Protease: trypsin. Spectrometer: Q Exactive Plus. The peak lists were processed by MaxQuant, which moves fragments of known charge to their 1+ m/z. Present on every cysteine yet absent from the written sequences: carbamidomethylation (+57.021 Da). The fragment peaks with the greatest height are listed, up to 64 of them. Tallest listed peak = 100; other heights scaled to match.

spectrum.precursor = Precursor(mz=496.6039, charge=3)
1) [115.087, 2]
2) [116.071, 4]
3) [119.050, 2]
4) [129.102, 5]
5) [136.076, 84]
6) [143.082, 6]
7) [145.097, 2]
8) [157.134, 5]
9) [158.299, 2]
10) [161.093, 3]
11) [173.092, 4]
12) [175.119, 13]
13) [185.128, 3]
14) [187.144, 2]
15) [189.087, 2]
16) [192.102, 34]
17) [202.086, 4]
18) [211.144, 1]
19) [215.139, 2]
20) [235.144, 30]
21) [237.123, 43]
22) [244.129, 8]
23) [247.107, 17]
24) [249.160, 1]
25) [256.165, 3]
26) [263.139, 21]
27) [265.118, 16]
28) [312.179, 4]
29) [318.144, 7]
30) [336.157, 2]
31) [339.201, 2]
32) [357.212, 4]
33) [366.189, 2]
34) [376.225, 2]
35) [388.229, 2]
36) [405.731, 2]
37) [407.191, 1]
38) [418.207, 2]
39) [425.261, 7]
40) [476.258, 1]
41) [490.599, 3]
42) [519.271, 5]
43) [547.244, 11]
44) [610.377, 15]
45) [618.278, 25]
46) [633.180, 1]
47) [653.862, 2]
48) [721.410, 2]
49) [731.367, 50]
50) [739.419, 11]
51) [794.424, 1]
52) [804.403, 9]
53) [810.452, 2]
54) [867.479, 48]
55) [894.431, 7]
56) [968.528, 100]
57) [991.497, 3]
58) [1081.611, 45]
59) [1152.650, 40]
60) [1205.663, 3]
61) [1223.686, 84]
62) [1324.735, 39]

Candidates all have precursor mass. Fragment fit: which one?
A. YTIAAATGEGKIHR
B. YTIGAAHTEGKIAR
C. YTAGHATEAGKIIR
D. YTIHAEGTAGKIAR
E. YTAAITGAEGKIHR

E fits best. Ion matches (b and y): 9 for A, 4 for B, 6 for C, 4 for D and 16 for E.

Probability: 0.99
Ions assigned: 175.119 (y1), 312.179 (y2), 425.261 (y3), 610.377 (y5), 739.419 (y6), 810.452 (y7), 405.731 (y7(2+)), 867.479 (y8), 968.528 (y9), 1081.611 (y10), 1152.650 (y11), 1223.686 (y12), 1324.735 (y13), 265.118 (b2), 336.157 (b3), 407.191 (b4), 721.410 (y6-H2O), 476.258 (y9-NH3(2+)), 1205.663 (y12-H2O), 653.862 (y13-H2O(2+)), 247.107 (b2-H2O), 318.144 (b3-H2O), 731.367 (b8-H2O), 237.123 (a2), 490.599 (precursor-H2O(3+)), 115.087 (internal AA-CO), 143.082 (internal AA), 145.097 (internal TA-CO), 157.134 (internal AI-CO), 173.092 (internal TA), 185.128 (internal AI), 187.144 (internal IT-CO), 215.139 (internal IT), 244.129 (internal TAA), 256.165 (internal AAI), 357.212 (internal TAAI), 136.076 (immonium Y)